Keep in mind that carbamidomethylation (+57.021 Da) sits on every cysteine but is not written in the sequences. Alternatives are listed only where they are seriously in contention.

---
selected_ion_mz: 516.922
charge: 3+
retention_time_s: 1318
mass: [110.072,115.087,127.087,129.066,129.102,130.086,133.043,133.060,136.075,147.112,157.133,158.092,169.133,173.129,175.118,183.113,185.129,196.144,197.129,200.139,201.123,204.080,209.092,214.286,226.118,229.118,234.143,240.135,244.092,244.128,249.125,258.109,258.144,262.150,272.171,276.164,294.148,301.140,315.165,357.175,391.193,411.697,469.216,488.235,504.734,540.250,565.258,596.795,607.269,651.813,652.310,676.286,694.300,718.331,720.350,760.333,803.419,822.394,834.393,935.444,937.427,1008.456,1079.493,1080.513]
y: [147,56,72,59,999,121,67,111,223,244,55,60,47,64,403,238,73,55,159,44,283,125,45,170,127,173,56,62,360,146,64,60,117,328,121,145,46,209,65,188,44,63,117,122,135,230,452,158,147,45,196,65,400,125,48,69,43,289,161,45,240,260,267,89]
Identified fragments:
  175.118 y1
  262.150 y2
  391.193 y3
  565.258 y5
  694.300 y6
  822.394 y7
  411.697 y7++
  937.427 y8
  469.216 y8++
  1008.456 y9
  504.734 y9++
  1079.493 y10
  540.250 y10++
  596.795 y11++
  718.331 y13++
  229.118 b2
  357.175 b3
  158.092 y1-NH3
  676.286 y6-H2O
  651.813 y12-H2O++
  652.310 y12-NH3++
  201.123 a2
  157.133 int. LA-CO
  185.129 int. LA
  240.135 int. KE-H2O
  244.092 int. DQ
  244.128 int. DK
  258.109 int. AAD
  258.144 int. KE
  315.165 int. ADK
Assignment: LDQLAADKESSESR [0.99]
PTMs: none
Monoisotopic mass: 1547.7427 Da
Matched intensity: 55%
Source protein: Huntingtin interacting protein 1 (DPMN_011321, A0A9D4N3U3)
Precursor neutral mass: 1547.744 Da
Order taken from the database: none

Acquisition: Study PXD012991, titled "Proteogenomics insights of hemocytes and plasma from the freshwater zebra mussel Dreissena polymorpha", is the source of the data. Sample species: Dreissena polymorpha. Enzyme used for proteolysis: trypsin. Instrument for these spectra: Q Exactive.